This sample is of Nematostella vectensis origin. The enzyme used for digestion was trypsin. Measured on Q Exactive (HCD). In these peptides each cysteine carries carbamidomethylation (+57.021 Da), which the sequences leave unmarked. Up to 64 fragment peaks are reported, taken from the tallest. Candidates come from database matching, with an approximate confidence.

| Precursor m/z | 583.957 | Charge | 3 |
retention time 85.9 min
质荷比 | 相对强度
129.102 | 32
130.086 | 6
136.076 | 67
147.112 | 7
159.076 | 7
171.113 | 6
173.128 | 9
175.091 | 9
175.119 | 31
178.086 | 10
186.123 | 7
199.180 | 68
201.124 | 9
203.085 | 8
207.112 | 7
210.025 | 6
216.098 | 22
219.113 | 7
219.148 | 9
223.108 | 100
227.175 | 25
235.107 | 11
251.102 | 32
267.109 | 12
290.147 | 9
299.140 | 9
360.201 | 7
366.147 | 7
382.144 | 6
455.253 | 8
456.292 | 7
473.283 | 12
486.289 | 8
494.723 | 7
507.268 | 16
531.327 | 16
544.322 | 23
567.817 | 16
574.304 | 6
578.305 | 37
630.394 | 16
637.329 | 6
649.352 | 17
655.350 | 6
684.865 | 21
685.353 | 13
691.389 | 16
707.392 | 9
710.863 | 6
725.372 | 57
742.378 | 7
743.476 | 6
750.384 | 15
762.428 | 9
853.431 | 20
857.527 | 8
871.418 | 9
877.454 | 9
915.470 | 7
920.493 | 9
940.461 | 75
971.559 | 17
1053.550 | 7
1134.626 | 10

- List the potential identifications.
  SYMAYYNNLVLKDR
Confidence: firm, 99%
Could also be: none

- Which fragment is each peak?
  Imm-Y (136.076) | y1+ (175.119) | a2+ (223.108) | b2+ (251.102) | y2+ (290.147) | internal YMA (366.147) | b3+ (382.144) | y8++ (486.289) | y4+ (531.327) | y9++ (567.817) | y5+ (630.394) | y10++ (649.352) | y11++ (684.865) | y6+ (743.476) | y12++ (750.384) | y7+ (857.527) | y8+ (971.559) | y9+ (1134.626)

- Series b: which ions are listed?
  b2 and b3.